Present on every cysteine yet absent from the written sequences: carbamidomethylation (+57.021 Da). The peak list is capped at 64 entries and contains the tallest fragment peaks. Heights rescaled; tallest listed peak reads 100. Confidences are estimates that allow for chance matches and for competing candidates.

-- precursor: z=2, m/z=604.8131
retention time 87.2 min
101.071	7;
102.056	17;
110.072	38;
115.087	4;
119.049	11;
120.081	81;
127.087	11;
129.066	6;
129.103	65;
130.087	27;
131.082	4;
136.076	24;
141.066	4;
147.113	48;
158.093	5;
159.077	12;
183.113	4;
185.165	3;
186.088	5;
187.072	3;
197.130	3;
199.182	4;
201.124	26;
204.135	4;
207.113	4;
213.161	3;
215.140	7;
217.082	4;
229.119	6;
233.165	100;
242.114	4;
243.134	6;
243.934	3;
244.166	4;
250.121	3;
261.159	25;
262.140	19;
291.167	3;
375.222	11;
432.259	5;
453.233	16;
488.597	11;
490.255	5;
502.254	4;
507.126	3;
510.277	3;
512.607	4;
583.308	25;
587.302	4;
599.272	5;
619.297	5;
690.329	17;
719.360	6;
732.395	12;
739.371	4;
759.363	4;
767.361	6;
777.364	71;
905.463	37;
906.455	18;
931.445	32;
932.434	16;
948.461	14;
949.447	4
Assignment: (+43.01)-FIKSAEDLDK (0.98)
Mods: carbamylation on the N-terminus
Elemental formula: C53H85N13O19
Monoisotopic mass: 1207.6085 Da
Error: +2.6 ppm
Neutral mass: 1207.612 Da
Order taken from the database: F1-I2
What each peak is:
101.071	7 "?";
102.056	17 "imm(E)";
110.072	38 "?";
115.087	4 "?";
119.049	11 "?";
120.081	81 "imm(F)";
127.087	11 "?";
129.066	6 "?";
129.103	65 "y1-H2O";
130.087	27 "y1-NH3";
131.082	4 "?";
136.076	24 "?";
141.066	4 "?";
147.113	48 "y1";
158.093	5 "?";
159.077	12 "?";
183.113	4 "?";
185.165	3 "?";
186.088	5 "?";
187.072	3 "?";
197.130	3 "?";
199.182	4 "?";
201.124	26 "?";
204.135	4 "?";
207.113	4 "?";
213.161	3 "?";
215.140	7 "?";
217.082	4 "?";
229.119	6 "?";
233.165	100 "?";
242.114	4 "?";
243.134	6 "?";
243.934	3 "?";
244.166	4 "?";
250.121	3 "?";
261.159	25 "?";
262.140	19 "y2";
291.167	3 "?";
375.222	11 "y3";
432.259	5 "b3";
453.233	16 "y8²⁺";
488.597	11 "?";
490.255	5 "y4";
502.254	4 "?";
507.126	3 "?";
510.277	3 "?";
512.607	4 "?";
583.308	25 "?";
587.302	4 "?";
599.272	5 "?";
619.297	5 "y5";
690.329	17 "y6";
719.360	6 "b6";
732.395	12 "?";
739.371	4 "?";
759.363	4 "y7-H2O";
767.361	6 "?";
777.364	71 "y7";
905.463	37 "y8";
906.455	18 "?";
931.445	32 "?";
932.434	16 "?";
948.461	14 "?";
949.447	4 "?"

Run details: This sample is of Homo sapiens origin. Sample details: method: Q Exactive, LC-MS/MS. Proteins were proteolysed with trypsin. The technique used to fragment the peptides was HCD.